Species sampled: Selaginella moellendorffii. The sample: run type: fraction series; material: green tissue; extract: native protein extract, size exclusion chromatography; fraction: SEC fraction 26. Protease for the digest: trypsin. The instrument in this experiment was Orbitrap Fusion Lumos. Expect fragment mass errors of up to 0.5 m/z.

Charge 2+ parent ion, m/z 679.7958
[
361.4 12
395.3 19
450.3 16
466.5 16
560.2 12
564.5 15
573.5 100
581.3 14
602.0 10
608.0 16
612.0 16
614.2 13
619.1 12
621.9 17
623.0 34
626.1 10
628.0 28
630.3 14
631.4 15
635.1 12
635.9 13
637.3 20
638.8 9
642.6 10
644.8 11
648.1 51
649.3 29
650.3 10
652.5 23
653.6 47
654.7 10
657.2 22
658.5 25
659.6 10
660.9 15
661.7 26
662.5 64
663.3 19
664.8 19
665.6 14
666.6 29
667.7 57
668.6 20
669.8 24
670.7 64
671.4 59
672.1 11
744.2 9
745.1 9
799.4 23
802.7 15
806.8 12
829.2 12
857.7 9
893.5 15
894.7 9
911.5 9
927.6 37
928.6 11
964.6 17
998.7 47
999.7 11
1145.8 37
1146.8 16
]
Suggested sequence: NVM(+15.99)AQM(+15.99)ADAGYR, 99%
Modified residues: oxidation on M3 and oxidation on M6; Formula: C54H87N17O20S2; Error: +1.2 ppm; Bond coverage: 9 of 11; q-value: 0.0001; Residues whose order the peaks leave open: G10-R12
Peak labels: y3 = 395.3; y4 = 466.5; y5 = 581.3; y6 = 652.5; y7 = 799.4; y8 = 927.6; y9 = 998.7; y10 = 1145.8; y10++ = 573.5; y11++ = 623.0; b3 = 361.4; b8 = 893.5; b9 = 964.6; p-H2O++ = 670.7; y8 M+1 = 928.6; y9 M+1 = 999.7; y10 M+1 = 1146.8